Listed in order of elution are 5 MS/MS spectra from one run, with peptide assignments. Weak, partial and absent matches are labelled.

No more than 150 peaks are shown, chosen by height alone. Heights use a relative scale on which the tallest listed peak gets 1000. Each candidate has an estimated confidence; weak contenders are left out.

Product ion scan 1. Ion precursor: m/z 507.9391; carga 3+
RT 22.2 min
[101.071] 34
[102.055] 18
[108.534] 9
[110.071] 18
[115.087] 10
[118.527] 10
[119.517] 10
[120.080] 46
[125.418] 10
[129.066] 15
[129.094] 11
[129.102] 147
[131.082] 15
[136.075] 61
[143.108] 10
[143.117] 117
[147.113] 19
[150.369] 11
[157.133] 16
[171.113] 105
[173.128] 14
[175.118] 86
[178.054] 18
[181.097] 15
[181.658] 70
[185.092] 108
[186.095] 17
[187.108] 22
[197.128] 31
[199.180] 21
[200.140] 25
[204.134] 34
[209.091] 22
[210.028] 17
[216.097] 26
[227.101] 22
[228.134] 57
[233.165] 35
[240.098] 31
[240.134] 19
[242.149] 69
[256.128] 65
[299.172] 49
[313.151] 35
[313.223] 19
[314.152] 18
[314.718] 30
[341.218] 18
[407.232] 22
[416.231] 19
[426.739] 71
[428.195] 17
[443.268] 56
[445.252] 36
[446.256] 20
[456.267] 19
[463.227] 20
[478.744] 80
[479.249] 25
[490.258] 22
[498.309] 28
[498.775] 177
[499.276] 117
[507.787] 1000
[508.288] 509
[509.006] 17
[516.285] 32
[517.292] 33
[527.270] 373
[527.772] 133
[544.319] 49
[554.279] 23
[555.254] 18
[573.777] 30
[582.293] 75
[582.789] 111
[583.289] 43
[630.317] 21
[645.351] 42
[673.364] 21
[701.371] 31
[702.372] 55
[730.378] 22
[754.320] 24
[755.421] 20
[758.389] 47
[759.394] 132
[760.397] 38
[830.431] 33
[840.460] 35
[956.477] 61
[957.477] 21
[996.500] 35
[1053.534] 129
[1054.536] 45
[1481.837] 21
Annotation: 147.113 = y1 | 544.319 = y5 | 673.364 = y6 | 956.477 = y8 | 478.744 = y8^2 | 1053.534 = y9 | 527.270 = y9^2 | 171.113 = b2 | 242.149 = b3 | 341.218 = b4 | 129.102 = y1-H2O | 582.293 = y10-H2O^2 | 582.789 = y10-NH3^2 | 143.117 = a2 | 313.223 = a4 | 299.172 = internal AVQ | 101.071 = immonium Q | 102.055 = immonium E | 479.249 = y8^2 M+1 | 527.772 = y9^2 M+1 | 583.289 = y10-NH3^2 M+1 | 957.477 = y8 M+1 | 1054.536 = y9 M+1
Candidates:
#1 VAAVQPPE[+57.0215]EGPSRK - 45%
#2 VAAVQPPEE[+57.0215]GPSRK - 25%

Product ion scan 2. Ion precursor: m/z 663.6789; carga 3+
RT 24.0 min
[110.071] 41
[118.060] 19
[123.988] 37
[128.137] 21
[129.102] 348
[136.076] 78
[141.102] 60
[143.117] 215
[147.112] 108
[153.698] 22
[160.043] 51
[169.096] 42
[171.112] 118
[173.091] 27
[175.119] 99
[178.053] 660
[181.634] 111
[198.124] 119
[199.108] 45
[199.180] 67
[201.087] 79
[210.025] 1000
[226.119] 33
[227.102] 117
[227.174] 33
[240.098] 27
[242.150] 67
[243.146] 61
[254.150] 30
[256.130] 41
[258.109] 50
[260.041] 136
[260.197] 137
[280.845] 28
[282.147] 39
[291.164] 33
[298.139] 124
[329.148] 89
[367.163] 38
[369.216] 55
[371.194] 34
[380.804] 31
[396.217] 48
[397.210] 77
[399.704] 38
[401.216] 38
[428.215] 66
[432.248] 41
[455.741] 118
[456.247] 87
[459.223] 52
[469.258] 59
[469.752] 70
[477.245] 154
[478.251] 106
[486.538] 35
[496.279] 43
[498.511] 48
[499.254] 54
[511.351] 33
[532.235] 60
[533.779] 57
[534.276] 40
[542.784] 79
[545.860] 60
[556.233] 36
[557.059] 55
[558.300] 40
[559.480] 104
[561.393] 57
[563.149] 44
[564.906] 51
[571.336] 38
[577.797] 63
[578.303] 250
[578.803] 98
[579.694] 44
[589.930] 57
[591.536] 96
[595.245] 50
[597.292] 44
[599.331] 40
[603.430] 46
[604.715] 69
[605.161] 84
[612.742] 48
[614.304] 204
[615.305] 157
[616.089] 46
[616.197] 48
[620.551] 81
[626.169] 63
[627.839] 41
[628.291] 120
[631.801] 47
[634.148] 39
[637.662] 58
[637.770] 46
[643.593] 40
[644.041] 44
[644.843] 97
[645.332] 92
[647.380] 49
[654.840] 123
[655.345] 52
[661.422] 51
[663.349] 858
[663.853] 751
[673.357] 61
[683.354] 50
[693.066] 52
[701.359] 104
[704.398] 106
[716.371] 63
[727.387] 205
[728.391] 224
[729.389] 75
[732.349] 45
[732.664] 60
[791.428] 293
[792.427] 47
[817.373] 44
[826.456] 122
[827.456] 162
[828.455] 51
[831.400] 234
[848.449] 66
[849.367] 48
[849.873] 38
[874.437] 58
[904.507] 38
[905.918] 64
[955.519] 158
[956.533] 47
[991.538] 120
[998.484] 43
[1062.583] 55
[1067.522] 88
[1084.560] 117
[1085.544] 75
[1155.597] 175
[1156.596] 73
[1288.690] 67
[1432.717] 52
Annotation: 147.112 = y1 | 260.197 = y2 | 432.248 = y4 | 647.380 = y6 | 704.398 = y7 | 791.428 = y8 | 396.217 = y8^2 | 904.507 = y9 | 991.538 = y10 | 496.279 = y10^2 | 1062.583 = y11 | 1288.690 = y13 | 644.843 = y13^2 | 1432.717 = y15 | 243.146 = b2 | 701.359 = b8 | 399.704 = b9^2 | 998.484 = b11 | 1085.544 = b12 | 129.102 = y1-H2O | 226.119 = b2-NH3 | 597.292 = b7-NH3 | 683.354 = b8-H2O | 1067.522 = b12-H2O | 792.427 = y8 M+1
Candidates:
#1 [+57.0215]-GKGGVTGSPEASISGSKGDLK - 50%
#2 GK[+57.0215]GGVTGSPEASISGSKGDLK - 15%

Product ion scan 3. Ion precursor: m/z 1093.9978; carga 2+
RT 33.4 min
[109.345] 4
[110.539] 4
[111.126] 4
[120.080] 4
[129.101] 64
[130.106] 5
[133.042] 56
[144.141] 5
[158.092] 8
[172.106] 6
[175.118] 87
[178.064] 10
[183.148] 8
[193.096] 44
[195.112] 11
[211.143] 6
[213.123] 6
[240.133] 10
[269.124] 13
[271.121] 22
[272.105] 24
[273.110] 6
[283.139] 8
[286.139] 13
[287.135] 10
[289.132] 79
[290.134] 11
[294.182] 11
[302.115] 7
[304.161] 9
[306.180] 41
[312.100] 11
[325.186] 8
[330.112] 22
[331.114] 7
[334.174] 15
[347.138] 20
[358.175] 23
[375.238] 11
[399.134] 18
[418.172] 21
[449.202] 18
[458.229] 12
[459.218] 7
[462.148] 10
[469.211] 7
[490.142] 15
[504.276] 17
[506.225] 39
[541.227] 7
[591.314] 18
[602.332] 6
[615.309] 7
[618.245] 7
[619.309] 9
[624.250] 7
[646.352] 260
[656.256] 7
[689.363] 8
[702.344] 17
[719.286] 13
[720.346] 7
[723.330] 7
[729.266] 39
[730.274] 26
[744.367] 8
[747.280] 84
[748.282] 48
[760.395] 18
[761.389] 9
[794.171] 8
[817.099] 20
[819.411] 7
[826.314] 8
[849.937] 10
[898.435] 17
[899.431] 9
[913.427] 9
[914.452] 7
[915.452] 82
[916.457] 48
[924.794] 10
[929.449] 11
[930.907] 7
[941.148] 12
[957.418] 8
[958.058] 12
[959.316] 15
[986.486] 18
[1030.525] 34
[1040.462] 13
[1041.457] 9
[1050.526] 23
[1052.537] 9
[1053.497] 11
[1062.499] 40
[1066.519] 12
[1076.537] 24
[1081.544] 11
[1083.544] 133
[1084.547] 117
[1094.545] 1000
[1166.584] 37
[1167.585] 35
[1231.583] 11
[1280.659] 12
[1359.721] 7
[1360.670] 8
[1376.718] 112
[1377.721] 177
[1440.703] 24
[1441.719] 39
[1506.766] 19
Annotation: 175.118 = y1 | 375.238 = y3 | 504.276 = y4 | 761.389 = y6 | 915.452 = y8 | 986.486 = y9 | 1083.544 = y10 | 1440.703 = y13 | 929.449 = y16^2 | 330.112 = b3 | 490.142 = b4 | 618.245 = b5 | 747.280 = b6 | 957.418 = b8 | 158.092 = y1-NH3 | 615.309 = y5-H2O | 744.367 = y6-NH3 | 898.435 = y8-NH3 | 1066.519 = y10-NH3 | 1166.584 = y11-CH4SO | 1376.718 = y13-CH4SO | 312.100 = b3-H2O | 729.266 = b6-H2O | 826.314 = b7-H2O | 302.115 = a3 | 462.148 = a4 | 719.286 = a6 | 283.139 = internal PGQ | 347.138 = internal SVC[+57.0215] | 418.172 = internal C[+57.0215]KE | 541.227 = internal PGQEE | 133.042 = immonium C(cam) | 331.114 = b3 M+1 | 730.274 = b6-H2O M+1 | 748.282 = b6 M+1 | 899.431 = y8-NH3 M+1 | 916.457 = y8 M+1 | 1084.547 = y10 M+1 | 1167.585 = y11-CH4SO M+1 | 1377.721 = y13-CH4SO M+1 | 1441.719 = y13 M+1
Candidates:
#1 C[+39.9949]SVC[+57.0215]KEPIM[+15.9949]PAPGQEETVR - 70%

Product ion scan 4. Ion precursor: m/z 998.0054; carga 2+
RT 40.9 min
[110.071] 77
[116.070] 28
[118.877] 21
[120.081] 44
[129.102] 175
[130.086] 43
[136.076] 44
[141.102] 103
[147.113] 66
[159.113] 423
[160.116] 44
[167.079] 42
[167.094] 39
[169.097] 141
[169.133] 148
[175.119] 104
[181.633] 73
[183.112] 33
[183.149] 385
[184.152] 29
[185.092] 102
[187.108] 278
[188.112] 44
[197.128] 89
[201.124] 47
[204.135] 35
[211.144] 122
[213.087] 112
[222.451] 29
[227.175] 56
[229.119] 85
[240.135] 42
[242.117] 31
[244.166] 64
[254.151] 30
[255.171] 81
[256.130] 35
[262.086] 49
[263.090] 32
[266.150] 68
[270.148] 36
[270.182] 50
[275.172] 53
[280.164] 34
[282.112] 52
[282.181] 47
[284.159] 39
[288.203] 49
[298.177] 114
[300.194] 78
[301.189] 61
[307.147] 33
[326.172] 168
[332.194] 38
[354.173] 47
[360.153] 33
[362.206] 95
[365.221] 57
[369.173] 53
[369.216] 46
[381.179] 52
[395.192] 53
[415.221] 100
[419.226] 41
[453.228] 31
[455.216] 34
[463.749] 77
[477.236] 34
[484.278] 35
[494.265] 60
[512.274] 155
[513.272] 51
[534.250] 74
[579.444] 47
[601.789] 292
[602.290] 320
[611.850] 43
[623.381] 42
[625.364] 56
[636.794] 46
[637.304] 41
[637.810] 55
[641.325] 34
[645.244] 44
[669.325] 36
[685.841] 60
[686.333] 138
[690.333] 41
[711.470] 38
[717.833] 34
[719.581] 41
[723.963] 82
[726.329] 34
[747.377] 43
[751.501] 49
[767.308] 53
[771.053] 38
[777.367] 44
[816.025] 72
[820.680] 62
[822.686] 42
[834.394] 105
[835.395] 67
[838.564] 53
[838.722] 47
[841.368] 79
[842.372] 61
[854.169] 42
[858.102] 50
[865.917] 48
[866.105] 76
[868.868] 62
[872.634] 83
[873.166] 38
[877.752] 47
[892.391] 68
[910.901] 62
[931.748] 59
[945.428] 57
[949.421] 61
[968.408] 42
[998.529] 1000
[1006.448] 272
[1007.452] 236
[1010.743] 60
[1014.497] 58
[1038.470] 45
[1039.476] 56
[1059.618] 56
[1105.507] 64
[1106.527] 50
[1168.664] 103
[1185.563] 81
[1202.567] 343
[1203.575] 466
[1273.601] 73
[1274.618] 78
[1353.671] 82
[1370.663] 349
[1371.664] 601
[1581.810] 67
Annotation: 147.113 = y1 | 275.172 = y3 | 362.206 = y4 | 534.250 = y5 | 747.377 = y7 | 834.394 = y8 | 949.421 = y9 | 1006.448 = y10 | 1105.507 = y11 | 1202.567 = y12 | 601.789 = y12^2 | 1273.601 = y13 | 637.304 = y13^2 | 1370.663 = y14 | 685.841 = y14^2 | 187.108 = b2 | 300.194 = b3 | 415.221 = b4 | 512.274 = b5 | 625.364 = b6 | 129.102 = y1-H2O | 130.086 = y1-NH3 | 201.124 = y2-NH3 | 1185.563 = y12-NH3 | 169.097 = b2-H2O | 282.181 = b3-H2O | 494.265 = b5-H2O | 159.113 = a2 | 484.278 = a5 | 254.151 = internal PVG | 266.150 = internal PAP | 326.172 = internal IDP | 365.221 = internal PAPV | 160.116 = a2 M+1 | 188.112 = b2 M+1 | 602.290 = y12^2 M+1 | 637.810 = y13^2 M+1 | 835.395 = y8 M+1 | 1007.452 = y10 M+1 | 1203.575 = y12 M+1
Candidates:
#1 SVIDPIPAPVGDSNVD[+57.0215]SGAK - 75%

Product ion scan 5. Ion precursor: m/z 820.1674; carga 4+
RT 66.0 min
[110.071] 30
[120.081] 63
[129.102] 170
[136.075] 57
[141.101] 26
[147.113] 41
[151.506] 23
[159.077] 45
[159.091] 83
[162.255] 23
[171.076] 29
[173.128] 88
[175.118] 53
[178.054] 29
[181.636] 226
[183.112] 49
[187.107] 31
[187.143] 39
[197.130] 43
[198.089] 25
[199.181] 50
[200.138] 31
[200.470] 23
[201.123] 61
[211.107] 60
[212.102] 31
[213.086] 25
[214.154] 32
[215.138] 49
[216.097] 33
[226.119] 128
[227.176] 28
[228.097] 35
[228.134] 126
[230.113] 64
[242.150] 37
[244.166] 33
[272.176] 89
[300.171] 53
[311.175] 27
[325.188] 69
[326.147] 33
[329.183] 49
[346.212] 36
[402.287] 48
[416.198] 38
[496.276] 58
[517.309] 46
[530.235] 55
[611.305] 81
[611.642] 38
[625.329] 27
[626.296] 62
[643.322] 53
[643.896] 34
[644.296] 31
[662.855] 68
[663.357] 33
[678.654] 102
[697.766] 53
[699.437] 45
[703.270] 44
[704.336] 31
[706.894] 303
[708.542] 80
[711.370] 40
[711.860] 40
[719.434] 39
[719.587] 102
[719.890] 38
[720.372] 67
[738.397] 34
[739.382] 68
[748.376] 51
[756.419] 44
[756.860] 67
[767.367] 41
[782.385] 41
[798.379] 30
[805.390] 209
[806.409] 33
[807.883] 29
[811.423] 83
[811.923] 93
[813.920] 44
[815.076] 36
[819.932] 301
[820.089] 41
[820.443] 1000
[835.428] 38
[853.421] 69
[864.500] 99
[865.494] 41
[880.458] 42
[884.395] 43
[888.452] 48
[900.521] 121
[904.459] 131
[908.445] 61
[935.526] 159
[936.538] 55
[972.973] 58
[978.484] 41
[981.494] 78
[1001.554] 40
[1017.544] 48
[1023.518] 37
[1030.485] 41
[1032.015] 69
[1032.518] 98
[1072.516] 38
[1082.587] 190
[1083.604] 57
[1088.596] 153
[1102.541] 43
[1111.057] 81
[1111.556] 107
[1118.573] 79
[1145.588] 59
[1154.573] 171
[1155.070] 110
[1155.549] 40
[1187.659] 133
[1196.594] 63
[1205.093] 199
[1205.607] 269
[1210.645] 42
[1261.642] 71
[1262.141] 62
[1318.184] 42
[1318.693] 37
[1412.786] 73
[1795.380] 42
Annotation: 147.113 = y1 | 496.276 = y4 | 611.305 = y5 | 748.376 = y6 | 805.390 = y7 | 904.459 = y8 | 1017.544 = y9 | 1118.573 = y10 | 888.452 = y16^2 | 981.494 = y17^2 | 1032.015 = y18^2 | 1111.057 = y20^2 | 1154.573 = y21^2 | 1205.093 = y22^2 | 1261.642 = y23^2 | 1318.184 = y24^2 | 228.134 = b2 | 329.183 = b3 | 643.322 = b5 | 756.419 = b6 | 129.102 = y1-H2O | 972.973 = y17-NH3^2 | 1023.518 = y18-NH3^2 | 1102.541 = y20-NH3^2 | 1196.594 = y22-NH3^2 | 211.107 = b2-NH3 | 311.175 = b3-H2O | 626.296 = b5-NH3 | 738.397 = b6-H2O | 739.382 = b6-NH3 | 200.138 = a2 | 416.198 = internal TQW | 530.235 = internal NTQW | 110.071 = immonium H | 120.081 = immonium F | 159.091 = immonium W | 1032.518 = y18^2 M+1 | 1111.556 = y20^2 M+1 | 1155.070 = y21^2 M+1 | 1262.141 = y23^2 M+1 | 1318.693 = y24^2 M+1
Candidates:
#1 INTQWLLTSGTTE[+57.0215]ANAWKSTLVGHDTFTK - 80%
#2 INTQWLLTSGTTEANAWK[+57.0215]STLVGHDTFTK - 5%

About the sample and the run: Sample source (organism): Mus musculus. The sample was digested using trypsin. Data were collected with HCD fragmentation on Orbitrap Eclipse.